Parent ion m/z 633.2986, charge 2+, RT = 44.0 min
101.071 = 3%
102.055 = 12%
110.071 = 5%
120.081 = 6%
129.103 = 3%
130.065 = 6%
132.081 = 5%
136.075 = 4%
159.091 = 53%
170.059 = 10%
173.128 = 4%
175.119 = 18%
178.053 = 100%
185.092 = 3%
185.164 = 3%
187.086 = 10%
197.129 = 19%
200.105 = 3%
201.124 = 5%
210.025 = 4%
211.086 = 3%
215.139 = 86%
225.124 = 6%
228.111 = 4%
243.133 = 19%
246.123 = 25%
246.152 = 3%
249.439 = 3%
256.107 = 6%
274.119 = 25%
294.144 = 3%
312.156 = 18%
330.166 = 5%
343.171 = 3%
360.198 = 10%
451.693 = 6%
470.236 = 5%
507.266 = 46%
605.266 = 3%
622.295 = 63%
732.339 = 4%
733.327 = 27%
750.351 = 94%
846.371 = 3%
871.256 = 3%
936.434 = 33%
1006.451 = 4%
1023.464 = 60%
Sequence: ELSWQDFNAR
Chance of being right: 0.99
Calculated monoisotopic mass: 1264.5836 Da | Precursor mass error: -0.8 ppm | Bonds covered: 8 of 9 | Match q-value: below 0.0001 | Taxon: Amycolatopsis mediterranei | Precursor neutral mass: 1264.583 Da | Residues whose order the peaks leave open: E1-L2
Peak identities: 101.071 Imm-Q, 102.055 a1, 120.081 Imm-F, 159.091 Imm-W, 173.128 LS-28 internal, 175.119 y1, 201.124 LS internal, 215.139 a2, 225.124 b2-18, 243.133 b2, 246.123 SW-28 internal, 246.152 y2, 256.107 SW-18 internal, 274.119 SW internal, 312.156 b3-18, 330.166 b3, 343.171 y3-17, 360.198 y3, 507.266 y4, 605.266 y5-17, 622.295 y5, 732.339 y6-18, 733.327 y6-17, 750.351 y6, 936.434 y7, 1023.464 y8

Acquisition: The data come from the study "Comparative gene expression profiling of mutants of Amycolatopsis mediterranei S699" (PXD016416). The specimen is from Amycolatopsis mediterranei S699. The sample: material: cells. Proteolysis: trypsin. Run on Q Exactive.